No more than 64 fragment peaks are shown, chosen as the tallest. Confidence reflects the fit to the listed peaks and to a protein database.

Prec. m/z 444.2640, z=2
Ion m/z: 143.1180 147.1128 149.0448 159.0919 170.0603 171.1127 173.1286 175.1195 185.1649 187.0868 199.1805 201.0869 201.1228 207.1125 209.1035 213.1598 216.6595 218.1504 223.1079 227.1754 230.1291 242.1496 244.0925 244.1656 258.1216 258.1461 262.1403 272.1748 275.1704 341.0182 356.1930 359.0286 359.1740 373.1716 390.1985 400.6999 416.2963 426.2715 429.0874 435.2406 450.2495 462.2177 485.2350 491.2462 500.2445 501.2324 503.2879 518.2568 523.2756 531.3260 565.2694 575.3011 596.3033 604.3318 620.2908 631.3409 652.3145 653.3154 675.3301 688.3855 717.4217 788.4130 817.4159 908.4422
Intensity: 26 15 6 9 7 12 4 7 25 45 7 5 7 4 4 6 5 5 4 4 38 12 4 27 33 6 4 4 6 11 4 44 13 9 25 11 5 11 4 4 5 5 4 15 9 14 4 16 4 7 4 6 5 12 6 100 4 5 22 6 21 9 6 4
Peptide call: AVLLTQDK
Assignment confidence: 0.99
Modified residues: none; Calculated mass: 886.5124 Da; Backbone bonds with an ion: 6 of 7; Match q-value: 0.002; Organism: Bos taurus; Observed mass: 886.513 Da
Fragment ions: {"a2": 143.1180, "y3": 390.1985, "y4": 491.2462, "y1": 147.1128, "b2": 171.1127, "y5": 604.3318, "y3-NH3": 373.1716, "y2": 262.1403}

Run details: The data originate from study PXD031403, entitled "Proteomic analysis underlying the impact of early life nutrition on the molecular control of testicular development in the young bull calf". Species: Bos taurus. Experimental condition: material: testes parenchyma. The protein sample was treated with trypsin for digestion. Mass spectrometer Q Exactive, fragmentation HCD.